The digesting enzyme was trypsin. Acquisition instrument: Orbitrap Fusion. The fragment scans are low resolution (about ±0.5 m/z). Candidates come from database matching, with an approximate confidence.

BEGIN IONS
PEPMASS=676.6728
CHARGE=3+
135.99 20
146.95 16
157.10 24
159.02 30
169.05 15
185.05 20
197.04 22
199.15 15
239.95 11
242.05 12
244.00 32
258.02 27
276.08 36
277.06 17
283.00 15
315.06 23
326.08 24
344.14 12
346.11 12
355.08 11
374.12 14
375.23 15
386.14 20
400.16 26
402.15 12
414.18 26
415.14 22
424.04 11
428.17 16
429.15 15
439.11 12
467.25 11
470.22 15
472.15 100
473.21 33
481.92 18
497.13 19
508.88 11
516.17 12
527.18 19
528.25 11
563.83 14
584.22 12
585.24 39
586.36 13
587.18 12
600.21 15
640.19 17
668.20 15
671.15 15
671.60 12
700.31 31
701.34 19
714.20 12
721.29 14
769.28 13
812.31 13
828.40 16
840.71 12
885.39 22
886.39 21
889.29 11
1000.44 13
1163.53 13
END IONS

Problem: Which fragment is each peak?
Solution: 146.95 y_1, 157.10 a_2, 159.02 W immonium, 185.05 b_2, 242.05 b_3, 276.08 y_2, 375.23 y_3, 400.16 a_4, 428.17 b_4, 472.15 y_4, 473.21 y_4+i, 527.18 b_5, 585.24 y_5, 586.36 y_5+i, 700.31 y_6, 701.34 y_6+i, 828.40 y_7, 885.39 y_8

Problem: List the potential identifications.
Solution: IAGWVTGSQENGQDLPVEK (secure)

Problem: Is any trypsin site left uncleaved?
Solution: Zero missed sites.

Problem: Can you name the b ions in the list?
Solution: b2, b3, b4 and b5.

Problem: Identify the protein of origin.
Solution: Conserved TM helix (Tery_0500, Q118W9), residues 83 to 101.

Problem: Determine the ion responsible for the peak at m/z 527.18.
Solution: m/z 527.18 corresponds to b_5, i.e. the first 5 residues (IAGWV), charge 1+.